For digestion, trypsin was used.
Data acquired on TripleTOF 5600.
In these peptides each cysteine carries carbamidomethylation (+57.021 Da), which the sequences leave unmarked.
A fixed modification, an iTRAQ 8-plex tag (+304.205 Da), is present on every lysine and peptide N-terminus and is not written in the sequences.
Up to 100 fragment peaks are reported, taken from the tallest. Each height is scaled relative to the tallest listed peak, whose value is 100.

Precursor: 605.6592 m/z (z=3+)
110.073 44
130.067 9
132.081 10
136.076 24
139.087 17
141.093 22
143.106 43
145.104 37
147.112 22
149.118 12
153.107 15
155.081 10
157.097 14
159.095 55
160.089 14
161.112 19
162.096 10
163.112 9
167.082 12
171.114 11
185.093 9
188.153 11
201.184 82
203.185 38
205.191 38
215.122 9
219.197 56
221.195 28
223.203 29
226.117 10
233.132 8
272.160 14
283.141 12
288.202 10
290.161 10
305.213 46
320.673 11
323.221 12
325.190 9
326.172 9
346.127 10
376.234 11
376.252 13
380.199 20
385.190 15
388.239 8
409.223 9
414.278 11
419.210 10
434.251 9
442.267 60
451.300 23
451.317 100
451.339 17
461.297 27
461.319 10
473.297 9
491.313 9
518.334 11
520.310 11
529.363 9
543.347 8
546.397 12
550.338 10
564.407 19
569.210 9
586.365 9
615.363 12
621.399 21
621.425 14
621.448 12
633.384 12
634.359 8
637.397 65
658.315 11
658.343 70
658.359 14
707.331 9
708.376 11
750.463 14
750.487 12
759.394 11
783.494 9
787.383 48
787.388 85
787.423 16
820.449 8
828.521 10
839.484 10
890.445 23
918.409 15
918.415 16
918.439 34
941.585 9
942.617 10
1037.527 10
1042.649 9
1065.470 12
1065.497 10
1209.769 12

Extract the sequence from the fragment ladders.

The precursor has m/z 605.6592 and charge 3+, which gives a neutral mass of 1813.956 Da.

y series from the C-terminal end, starting value H2O + H+ (19.018):
y1 451.317: +432.299 = K(+304.21)
y2 637.397: +186.080 = W
y3 750.487: +113.090 = L/I
Step from the final y ion to the whole peptide (MH+): 1064.48 = residues left unassigned

The b series goes from the N-terminus, and its starting value is a proton (1.007):
b1 442.267: +441.260 = H with the terminal +304.21
b3 658.343: +216.076 = a gap that may be D + T, or E + S (this step gives no order)
b4 787.388: +129.045 = E
b5 918.439: +131.051 = M
b6 1065.497: +147.058 = F
The last b ion falls 731.46 short of MH+ minus water, which corresponds to residues left unassigned

Together the steps give H(216.076 Da)EMFLWK, with each open stretch written as its mass. Each L may be isoleucine.

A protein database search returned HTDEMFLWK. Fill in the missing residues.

TD weighs 216.075, for the gap of 216.076.
Its calculated mass is 1813.965 Da, and the precursor gives 1813.956.

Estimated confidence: very strong, 99%
Peaks accounted for:
110.07,H immonium
159.10,W immonium
272.16,b2(2+)
305.21,whole tag
320.67,b3-H2O(2+)
346.13,int. TDE
385.19,b4-H2O(2+)
414.28,a1
442.27,b1
451.32,y1
637.40,y2
658.34,b3
750.49,y3
759.39,a4
787.39,b4
918.44,b5
1065.50,b6